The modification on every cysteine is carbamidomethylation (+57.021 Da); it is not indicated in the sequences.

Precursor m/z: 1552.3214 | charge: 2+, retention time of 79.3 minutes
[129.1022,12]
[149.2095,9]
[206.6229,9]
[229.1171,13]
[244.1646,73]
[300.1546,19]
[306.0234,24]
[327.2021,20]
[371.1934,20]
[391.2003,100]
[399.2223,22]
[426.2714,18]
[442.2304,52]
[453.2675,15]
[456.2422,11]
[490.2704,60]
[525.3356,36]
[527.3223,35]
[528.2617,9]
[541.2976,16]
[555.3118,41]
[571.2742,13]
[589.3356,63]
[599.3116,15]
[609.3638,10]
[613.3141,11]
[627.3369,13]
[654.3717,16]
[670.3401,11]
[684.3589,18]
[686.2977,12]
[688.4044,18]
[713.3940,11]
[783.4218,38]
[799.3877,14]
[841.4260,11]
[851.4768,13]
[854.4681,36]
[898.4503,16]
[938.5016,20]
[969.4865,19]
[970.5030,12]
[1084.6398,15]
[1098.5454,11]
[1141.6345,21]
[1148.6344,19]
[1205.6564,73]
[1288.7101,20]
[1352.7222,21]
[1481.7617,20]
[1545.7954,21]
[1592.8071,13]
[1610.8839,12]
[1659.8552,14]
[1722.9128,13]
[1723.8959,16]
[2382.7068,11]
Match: GLIDGVVEADLVEALQEFGPISYVVVM(ox)PK [secure, 99%]
Mods: oxidation on M27
Monoisotopic mass: 3102.6199 Da
Error: +2.7 ppm
Intensity explained: 64%
Bonds covered: 16 of 28
From protein: Heterogeneous nuclear ribonucleoprotein L (HNRNPL, P14866)
Residues: 108-136
Taxon: Homo sapiens
Peak labels: 391.20 y3; 1205.66 y11; 244.16 y2; 589.34 y5; 490.27 y4; 442.23 internal EALQ; 555.31 b6; 783.42 b8; 525.34 y5-CH4SO; 399.22 b4; 1352.72 y12; 327.20 y3-CH4SO; 371.19 internal LQE; 1481.76 y13; 938.50 y8; 1148.63 y10; 969.49 b10; 300.15 internal VEA; 426.27 y4-CH4SO; 688.40 y6; 1084.64 y10-CH4SO; 229.12 internal ID; 1722.91 y15; 1592.81 y14-NH3; 129.10 y1-H2O; 456.24 b5

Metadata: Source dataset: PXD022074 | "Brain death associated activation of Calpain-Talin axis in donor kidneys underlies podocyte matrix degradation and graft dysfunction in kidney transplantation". This sample is of Homo sapiens origin. Sample details: run type: fraction series; material: kidney cortex biopsy, pooled; fraction: gel slice 12. Proteins were subjected to digestion with trypsin. Data were collected on Q Exactive HF.